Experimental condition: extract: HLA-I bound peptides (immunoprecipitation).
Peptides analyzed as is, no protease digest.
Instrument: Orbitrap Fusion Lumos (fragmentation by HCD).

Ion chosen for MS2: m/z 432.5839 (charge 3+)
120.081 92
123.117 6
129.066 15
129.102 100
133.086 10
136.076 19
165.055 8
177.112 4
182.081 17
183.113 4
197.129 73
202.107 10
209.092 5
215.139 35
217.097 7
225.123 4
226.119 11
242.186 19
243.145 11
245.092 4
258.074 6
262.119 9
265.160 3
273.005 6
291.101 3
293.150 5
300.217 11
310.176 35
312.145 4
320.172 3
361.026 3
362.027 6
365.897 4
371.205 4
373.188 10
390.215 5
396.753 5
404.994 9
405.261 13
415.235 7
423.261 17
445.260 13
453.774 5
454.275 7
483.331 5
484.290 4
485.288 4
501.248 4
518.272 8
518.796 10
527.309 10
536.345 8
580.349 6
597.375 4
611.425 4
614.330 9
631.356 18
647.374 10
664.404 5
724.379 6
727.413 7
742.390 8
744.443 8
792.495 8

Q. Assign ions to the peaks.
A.
* 182.08 = y1 +Y
* 310.18 = y2 +K
* 423.26 = y3 +L
* 536.35 = y4 +I
* 664.40 = y5 +Q
* 792.50 = y6 +K
* 396.75 = y6++
* 453.77 = y7++ +N
* 527.31 = y8++ +F
* 293.15 = y2-NH3
* 647.37 = y5-NH3
* 445.26 = y7-NH3++
* 518.80 = y8-NH3++
* 225.12 = b2-H2O
* 614.33 = b5-H2O
* 742.39 = b6-H2O
* 215.14 = a2
* 371.21 = int NKQ
* 390.22 = int FNK
* 483.33 = int KQIL
* 484.29 = int NKQI
* 518.27 = int FNKQ
* 120.08 = imm F
* 136.08 = imm Y

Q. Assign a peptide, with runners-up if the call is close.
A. EIFNKQILKY
Certainty: 99%

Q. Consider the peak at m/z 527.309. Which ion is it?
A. For m/z 527.309, the assignment is y8++: the last 8 residues (FNKQILKY), charge 2+.

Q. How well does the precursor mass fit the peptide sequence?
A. The error is +1.0 ppm, given a calculated m/z of 432.5835.

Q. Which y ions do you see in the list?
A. y1, y2, y3, y4, y5, y6, y7 and y8.

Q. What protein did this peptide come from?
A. Protocadherin Fat 4 (FAT4, Q6V0I7), residues 2926 to 2935.